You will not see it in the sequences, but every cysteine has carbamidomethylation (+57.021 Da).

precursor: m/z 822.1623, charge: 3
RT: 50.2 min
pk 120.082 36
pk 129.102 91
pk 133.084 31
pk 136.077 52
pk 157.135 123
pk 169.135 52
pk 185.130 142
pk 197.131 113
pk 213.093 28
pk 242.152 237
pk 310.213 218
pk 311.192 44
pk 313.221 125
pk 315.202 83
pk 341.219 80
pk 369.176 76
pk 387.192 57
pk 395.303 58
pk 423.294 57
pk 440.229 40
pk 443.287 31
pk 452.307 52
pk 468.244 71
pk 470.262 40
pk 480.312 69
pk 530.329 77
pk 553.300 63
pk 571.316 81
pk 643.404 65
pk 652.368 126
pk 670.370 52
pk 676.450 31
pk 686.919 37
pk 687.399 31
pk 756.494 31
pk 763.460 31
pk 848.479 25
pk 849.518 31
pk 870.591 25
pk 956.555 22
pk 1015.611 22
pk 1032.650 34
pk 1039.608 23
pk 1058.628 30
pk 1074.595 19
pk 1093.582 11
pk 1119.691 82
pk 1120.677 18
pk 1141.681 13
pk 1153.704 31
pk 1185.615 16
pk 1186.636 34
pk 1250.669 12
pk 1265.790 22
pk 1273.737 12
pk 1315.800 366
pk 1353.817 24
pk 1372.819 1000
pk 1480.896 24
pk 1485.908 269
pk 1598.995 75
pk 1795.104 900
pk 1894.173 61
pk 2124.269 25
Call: ALGVETVPVLIGPVSYLLLSKPAK
Confidence in the match: high, 99%
Elemental formula: C117H198N26O31; Calculated mass: 2463.4716 Da; Bonds covered: 17 of 23; Neutral mass: 2463.465 Da
Peak identities:
129.102: y1-H2O
136.077: Imm-Y
157.135: a2
169.135: int. VP-CO
185.130: b2
197.131: int. VP
242.152: b3
310.213: int. PVL
313.221: a4
315.202: y3
341.219: b4
423.294: int. PVLI
470.262: b5
530.329: y5
553.300: b6-H2O
571.316: b6
643.404: y6
652.368: b7-H2O
670.370: b7
686.919: y13++
756.494: y7
848.479: b9-H2O
849.518: y16++
1015.611: y9-NH3
1032.650: y9
1119.691: y10
1315.800: y12
1372.819: y13
1485.908: y14
1598.995: y15
1795.104: y17
1894.173: y18
2124.269: y20

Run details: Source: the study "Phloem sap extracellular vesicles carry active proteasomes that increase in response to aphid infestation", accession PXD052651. The analysed material came from Cucumis melo var. momordica. Protease: trypsin. Recorded on TripleTOF 5600.